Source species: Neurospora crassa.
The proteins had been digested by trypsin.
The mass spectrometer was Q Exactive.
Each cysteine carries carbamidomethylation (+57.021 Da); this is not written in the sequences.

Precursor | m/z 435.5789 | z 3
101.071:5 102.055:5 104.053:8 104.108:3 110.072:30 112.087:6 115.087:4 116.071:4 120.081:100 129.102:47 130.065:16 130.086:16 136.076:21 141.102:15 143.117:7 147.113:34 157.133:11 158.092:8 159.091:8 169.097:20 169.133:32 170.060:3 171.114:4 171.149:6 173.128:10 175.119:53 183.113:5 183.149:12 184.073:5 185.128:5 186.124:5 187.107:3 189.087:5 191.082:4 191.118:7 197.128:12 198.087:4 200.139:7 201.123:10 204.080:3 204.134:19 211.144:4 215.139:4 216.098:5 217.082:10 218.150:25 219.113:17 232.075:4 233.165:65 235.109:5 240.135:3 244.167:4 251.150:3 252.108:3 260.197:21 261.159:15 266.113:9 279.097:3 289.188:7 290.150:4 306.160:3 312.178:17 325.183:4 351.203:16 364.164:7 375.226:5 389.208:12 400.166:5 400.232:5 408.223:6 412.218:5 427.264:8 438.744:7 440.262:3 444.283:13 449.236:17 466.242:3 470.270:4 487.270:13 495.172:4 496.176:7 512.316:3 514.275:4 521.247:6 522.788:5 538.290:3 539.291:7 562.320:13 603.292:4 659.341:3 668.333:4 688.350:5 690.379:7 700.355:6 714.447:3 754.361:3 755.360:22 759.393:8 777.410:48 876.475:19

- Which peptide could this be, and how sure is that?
  FIAPVSQIHHR
Probability: 99%

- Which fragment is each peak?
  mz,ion
101.071,imm(Q)
110.072,imm(H)
112.087,imm(R-NH3)
120.081,imm(F)
158.092,y1-NH3
175.119,y1
233.165,a2
261.159,b2
312.178,y2
325.183,y8^3
389.208,y6^2
412.218,internal PVSQ
438.744,y7^2
449.236,y3
466.242,internal SQIH
487.270,y8^2
514.275,y9-NH3^2
522.788,y9^2
562.320,y4
690.379,y5
759.393,y6-H2O
777.410,y6
876.475,y7